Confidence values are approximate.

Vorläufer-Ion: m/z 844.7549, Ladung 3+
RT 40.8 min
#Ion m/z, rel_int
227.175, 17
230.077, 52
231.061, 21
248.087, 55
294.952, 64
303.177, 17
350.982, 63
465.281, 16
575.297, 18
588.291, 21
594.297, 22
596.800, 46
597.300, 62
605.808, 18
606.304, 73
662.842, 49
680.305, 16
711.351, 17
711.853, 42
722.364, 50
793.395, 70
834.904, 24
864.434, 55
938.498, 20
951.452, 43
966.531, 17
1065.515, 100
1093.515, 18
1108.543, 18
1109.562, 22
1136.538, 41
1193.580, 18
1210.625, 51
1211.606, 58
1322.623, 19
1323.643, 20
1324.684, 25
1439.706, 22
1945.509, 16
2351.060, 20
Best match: PLQKEELQSGVDAANSAAQQYQR with an M+1 precursor
Confidence in the match: 0.90
Modifications: none | Elemental formula: C106H171N33O39 | Calculated mass: 2530.2412 Da | Bond coverage: 12 of 22 | Source protein: Ras GTPase-activating-like protein IQGAP1 (IQGAP1, P46940) | Protein positions: 365-387 | Species: Homo sapiens | Neutral mass: 2531.243 Da (M+1 peak)
Assignments:
y(2)	303.177
y(4)	594.297
y(5)	722.364
y(6)	793.395
y(7)	864.434
y(8)	951.452
y(9)	1065.515
y(10)	1136.538
y(12)	1322.623
y(13)²⁺	711.351
b(8)	966.531
b(12)	1324.684
b(12)²⁺	662.842
y(13)²⁺ isotope	711.853

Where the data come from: The sample analysed here came from Homo sapiens. MS/MS fragmentation: HCD.